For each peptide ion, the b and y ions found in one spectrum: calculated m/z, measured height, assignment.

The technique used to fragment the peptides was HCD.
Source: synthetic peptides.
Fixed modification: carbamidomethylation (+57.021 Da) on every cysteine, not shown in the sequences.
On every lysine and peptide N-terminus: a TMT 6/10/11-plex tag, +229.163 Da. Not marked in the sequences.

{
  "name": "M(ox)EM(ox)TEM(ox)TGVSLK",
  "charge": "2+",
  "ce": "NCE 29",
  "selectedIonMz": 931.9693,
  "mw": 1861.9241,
  "x": [376.276, 377.206, 489.360, 506.248, 576.392, 675.460, 732.482, 833.529, 883.374, 980.565, 1109.607, 1210.655, 1287.547, 1357.690, 1487.663],
  "rel_int": [1000, 280, 270, 250, 760, 90, 530, 160, 130, 260, 130, 70, 210, 90, 200],
  "assignment": ["y1", "b1", "y2", "b2", "y3", "y4", "y5", "y6", "b5", "y7", "y8", "y9", "b9", "y10", "b11"]
}

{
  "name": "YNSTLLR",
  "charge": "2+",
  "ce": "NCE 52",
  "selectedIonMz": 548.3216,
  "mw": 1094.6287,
  "x": [175.119, 288.203, 393.234, 401.287, 502.335, 507.276, 589.367, 594.308, 695.356, 703.410, 808.440],
  "rel_int": [1000, 100, 430, 70, 30, 440, 30, 380, 200, 40, 20],
  "assignment": ["y1", "y2", "b1", "y3", "y4", "b2", "y5", "b3", "b4", "y6", "b5"]
}

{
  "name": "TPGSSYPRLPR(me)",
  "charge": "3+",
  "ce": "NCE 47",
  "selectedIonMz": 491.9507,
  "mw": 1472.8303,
  "x": [189.135, 278.190, 286.187, 326.716, 331.218, 399.271, 408.248, 451.764, 485.292, 495.280, 523.791, 572.324, 643.359, 652.425, 659.356, 822.419, 1046.574],
  "rel_int": [530, 10, 320, 160, 1000, 180, 60, 30, 360, 20, 70, 740, 10, 40, 260, 30, 20],
  "assignment": ["y1", "y4 2+", "y2", "y5 2+", "b1", "y3", "y6 2+", "y7 2+", "b3", "y8 2+", "y9 2+", "b4", "b10 2+", "y5", "b5", "b6", "y9"]
}

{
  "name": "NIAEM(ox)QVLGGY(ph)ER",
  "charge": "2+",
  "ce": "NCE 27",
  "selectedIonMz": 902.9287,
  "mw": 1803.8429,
  "x": [175.119, 344.213, 457.297, 528.334, 604.213, 657.377, 661.234, 774.318, 804.412, 873.387, 932.471, 1031.539, 1144.623, 1148.481, 1277.523, 1348.560, 1461.644, 1630.739],
  "rel_int": [530, 370, 680, 310, 170, 600, 1000, 440, 190, 430, 240, 540, 550, 290, 150, 390, 170, 200],
  "assignment": ["y1", "b1", "b2", "b3", "y4", "b4", "y5", "y6", "b5", "y7", "b6", "b7", "b8", "y9", "y10", "y11", "y12", "b12"]
}

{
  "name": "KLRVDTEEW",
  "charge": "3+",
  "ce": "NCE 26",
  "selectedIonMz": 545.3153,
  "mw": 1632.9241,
  "x": [205.097, 294.218, 334.140, 350.760, 428.810, 535.858, 564.230, 586.382, 650.903, 715.424],
  "rel_int": [380, 10, 30, 30, 20, 260, 10, 30, 410, 1000],
  "assignment": ["y1", "b1 2+", "y2", "b2 2+", "b3 2+", "b5 2+", "y4", "b6 2+", "b7 2+", "b8 2+"]
}

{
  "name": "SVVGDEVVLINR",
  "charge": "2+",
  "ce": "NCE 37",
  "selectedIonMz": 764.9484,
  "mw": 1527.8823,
  "x": [175.119, 289.162, 317.202, 402.246, 416.271, 507.783, 515.330, 572.361, 614.398, 687.387, 713.467, 816.430, 842.509, 915.498, 957.536, 1014.558, 1113.626, 1127.651, 1212.695, 1240.735],
  "rel_int": [590, 70, 480, 50, 380, 50, 300, 70, 70, 440, 240, 670, 630, 690, 100, 1000, 410, 230, 290, 60],
  "assignment": ["y1", "y2", "b1", "y3", "b2", "y9 2+", "y4", "b4", "y5", "b5", "y6", "b6", "y7", "b7", "y8", "y9", "y10", "b9", "y11", "b10"]
}

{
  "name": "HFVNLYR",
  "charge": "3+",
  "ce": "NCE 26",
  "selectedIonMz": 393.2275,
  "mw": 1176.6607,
  "x": [175.119, 184.118, 226.137, 257.652, 307.187, 338.182, 364.208, 367.229, 420.750, 451.266, 514.298, 565.309, 613.366, 664.378, 727.409, 811.446],
  "rel_int": [120, 90, 10, 240, 60, 170, 130, 1000, 10, 210, 650, 990, 60, 180, 50, 30],
  "assignment": ["y1", "b1 2+", "y3 2+", "b2 2+", "b3 2+", "y2", "b4 2+", "b1", "b5 2+", "y3", "b2", "y4", "b3", "y5", "b4", "y6"]
}

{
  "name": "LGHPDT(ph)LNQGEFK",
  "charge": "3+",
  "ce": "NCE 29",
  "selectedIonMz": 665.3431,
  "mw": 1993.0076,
  "x": [269.171, 343.254, 375.211, 376.276, 400.276, 419.237, 465.718, 522.260, 523.344, 537.335, 579.281, 643.311, 652.387, 709.408, 729.347, 736.343, 749.414, 837.467, 951.510, 1064.594],
  "rel_int": [20, 80, 520, 570, 90, 40, 50, 30, 620, 1000, 430, 340, 260, 990, 130, 100, 100, 300, 310, 50],
  "assignment": ["b3 2+", "b1", "b5 2+", "y1", "b2", "y5 2+", "b6 2+", "b7 2+", "y2", "b3", "b8 2+", "b9 2+", "y3", "y4", "y10 2+", "b11 2+", "b5", "y5", "y6", "y7"]
}